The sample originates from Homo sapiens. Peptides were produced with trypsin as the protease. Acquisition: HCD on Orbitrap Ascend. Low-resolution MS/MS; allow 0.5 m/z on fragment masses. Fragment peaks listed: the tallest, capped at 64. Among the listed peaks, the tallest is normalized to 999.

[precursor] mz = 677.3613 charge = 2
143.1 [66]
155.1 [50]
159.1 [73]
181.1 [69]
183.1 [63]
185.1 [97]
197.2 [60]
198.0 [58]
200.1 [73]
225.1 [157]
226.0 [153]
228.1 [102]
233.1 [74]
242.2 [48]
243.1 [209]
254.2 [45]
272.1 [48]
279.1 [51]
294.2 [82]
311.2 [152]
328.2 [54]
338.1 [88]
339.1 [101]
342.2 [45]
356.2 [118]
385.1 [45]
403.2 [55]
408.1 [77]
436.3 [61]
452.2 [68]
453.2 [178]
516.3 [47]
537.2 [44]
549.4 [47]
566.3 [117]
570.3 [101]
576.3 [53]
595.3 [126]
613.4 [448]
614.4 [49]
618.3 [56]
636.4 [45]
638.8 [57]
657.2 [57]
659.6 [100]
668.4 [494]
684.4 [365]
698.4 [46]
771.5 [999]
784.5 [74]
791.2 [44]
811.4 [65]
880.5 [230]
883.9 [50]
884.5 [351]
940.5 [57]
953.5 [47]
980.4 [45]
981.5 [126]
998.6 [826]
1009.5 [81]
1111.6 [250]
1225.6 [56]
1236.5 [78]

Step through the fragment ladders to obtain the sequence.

Precursor m/z 677.3613 at 2+ works out to 1352.708 Da neutral mass.

y series, read from the C-terminus, beginning at water plus a proton (19.018):
y ion 185.1: +166.1 = an unassigned stretch
y ion 272.1: +87.0 = S
y ion 403.2: +131.1 = M
y ion 516.3: +113.1 = L/I
y ion 613.4: +97.1 = P
y ion 684.4: +71.0 = A
y ion 771.5: +87.1 = S
y ion 884.5: +113.0 = L/I
y ion 998.6: +114.1 = N
y ion 1111.6: +113.0 = L/I
y ion 1225.6: +114.0 = N
Delta mass, final y ion to intact peptide (MH+): 128.1 = K/Q

b ions: N-terminus first, starting mass one proton (1.007):
b2 243.1: +242.1 = a gap (could be E + L/I, or K/Q + N, in either order)
b3 356.2: +113.1 = L/I

These steps get as far as (K/Q)NLNLSAPLMS[gap 166.1], leaving the gaps open. Any L could be I.

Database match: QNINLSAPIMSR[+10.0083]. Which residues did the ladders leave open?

166.1: R[+10.0083], 166.109 by calculation
The whole peptide comes to 1352.711 Da, against 1352.708 measured.

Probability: 0.99
Assigned peaks:
185.1 y1
225.1 b2-H2O
243.1 b2
254.2 y2-H2O
272.1 y2
328.2 a3
338.1 b3-H2O
339.1 b3-NH3
356.2 b3
385.1 y3-H2O
403.2 y3
452.2 b4-H2O
453.2 b4-NH3
516.3 y4
566.3 b5-NH3
595.3 y5-H2O
613.4 y5
614.4 y5 13C
668.4 precursor-H2O++
684.4 y6
771.5 y7
884.5 y8
981.5 y9-NH3
998.6 y9
1111.6 y10
1225.6 y11